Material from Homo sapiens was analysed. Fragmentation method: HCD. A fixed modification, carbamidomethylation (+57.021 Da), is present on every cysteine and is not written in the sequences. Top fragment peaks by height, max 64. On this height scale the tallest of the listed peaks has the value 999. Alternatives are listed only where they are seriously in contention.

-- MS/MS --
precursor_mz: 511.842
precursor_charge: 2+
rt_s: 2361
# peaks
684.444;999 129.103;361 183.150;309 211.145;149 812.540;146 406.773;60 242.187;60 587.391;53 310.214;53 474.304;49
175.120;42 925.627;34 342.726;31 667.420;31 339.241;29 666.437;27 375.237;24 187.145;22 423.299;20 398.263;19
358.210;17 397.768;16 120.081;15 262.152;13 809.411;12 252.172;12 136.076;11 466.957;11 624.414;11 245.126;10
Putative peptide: PLKPLVLSR
Estimated confidence: very high
Next best: n/a
Calculated mass: 1021.6648 Da; Cleavages seen: 8 of 8; Protein match: Dynein regulatory complex protein 10 (IQCD, Q96DY2); Position in protein: 33-41; Taxon: Homo sapiens; Precursor neutral mass: 1021.669 Da
Ion assignments:
175.12	y1
262.15	y2
375.24	y3
474.30	y4
587.39	y5
684.44	y6
342.73	y6²⁺
812.54	y7
406.77	y7²⁺
925.63	y8
211.15	b2
339.24	b3
245.13	y2-NH3
358.21	y3-NH3
666.44	y6-H2O
667.42	y6-NH3
397.77	y7-H2O²⁺
398.26	y7-NH3²⁺
183.15	a2
242.19	int. LK
310.21	int. PLV
423.30	int. PLVL